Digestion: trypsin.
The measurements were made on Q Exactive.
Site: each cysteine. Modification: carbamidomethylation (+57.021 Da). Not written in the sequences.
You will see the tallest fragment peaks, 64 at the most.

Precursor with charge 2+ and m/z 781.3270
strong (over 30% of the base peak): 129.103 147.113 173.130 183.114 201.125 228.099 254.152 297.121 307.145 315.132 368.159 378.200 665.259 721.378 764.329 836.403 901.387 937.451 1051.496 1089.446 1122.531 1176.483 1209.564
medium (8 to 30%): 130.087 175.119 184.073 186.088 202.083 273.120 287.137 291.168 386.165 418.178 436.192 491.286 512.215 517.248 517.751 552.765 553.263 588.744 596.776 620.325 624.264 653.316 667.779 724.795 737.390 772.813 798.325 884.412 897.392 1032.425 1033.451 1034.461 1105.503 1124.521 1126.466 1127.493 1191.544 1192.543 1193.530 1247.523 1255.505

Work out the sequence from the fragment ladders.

The uncharged mass of the precursor at m/z 781.3270 (2+) is 1560.639 Da.

y ions read from the C-terminal end; the starting point is water plus a proton (19.018):
y1 147.113: +128.095 = K
y2 307.145: +160.032 = C(+57.02)
y3 436.192: +129.047 = E
y5 665.259: +229.067 = a gap that may be D + N (this step gives no order)
y6 764.329: +99.070 = V
y7 901.387: +137.058 = H
y8 1032.425: +131.038 = M
y9 1089.446: +57.021 = G
y10 1176.483: +87.037 = S
y11 1247.523: +71.040 = A
From the final y ion to the whole peptide (MH+): 314.12 = a gap that may be Q + W (this step gives no order)

With a proton (1.007) as the starting point, the b ladder from the N-terminus reads:
b? 228.099: +227.092 = a stretch that the mass alone does not identify
b? 315.132: +87.033 = S
b? 386.165: +71.033 = A
b? 798.325: +412.160 = a stretch that the mass alone does not identify
b? 897.392: +99.067 = V
b? 1126.466: +229.074 = a gap that may be D + N (this step gives no order)
b? 1255.505: +129.039 = E
Last b ion to whole peptide (MH+, less water): 288.13 = a gap that may be C(+57.02) + K (this step gives no order)

Partial sequence: {227.092}SASGMHV{229.074}ECK.

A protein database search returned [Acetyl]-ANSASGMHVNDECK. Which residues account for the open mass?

227.092 Da is [Acetyl]-AN, whose residues add up to 227.091.
229.074 Da is ND, whose residues add up to 229.070.
The peptide's calculated mass is 1560.630 Da.

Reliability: 99%
Assignments:
m/z 129.103: y_1-H2O
m/z 130.087: y_1-NH3
m/z 147.113: y_1
m/z 184.073: NS-H2O internal
m/z 202.083: NS internal
m/z 228.099: b_2
m/z 273.120: NSA internal
m/z 287.137: a_3
m/z 297.121: b_3-H2O
m/z 307.145: y_2
m/z 315.132: b_3
m/z 368.159: b_4-H2O
m/z 386.165: b_4
m/z 418.178: y_3-H2O
m/z 436.192: y_3
m/z 512.215: b_6-H2O
m/z 588.744: y_10 2+
m/z 624.264: y_11 2+
m/z 665.259: y_5
m/z 667.779: y_12 2+
m/z 724.795: y_13 2+
m/z 764.329: y_6
m/z 772.813: p-NH3 2+
m/z 798.325: b_8
m/z 897.392: b_9
m/z 901.387: y_7
m/z 1032.425: y_8
m/z 1089.446: y_9
m/z 1126.466: b_11
m/z 1176.483: y_10
m/z 1247.523: y_11
m/z 1255.505: b_12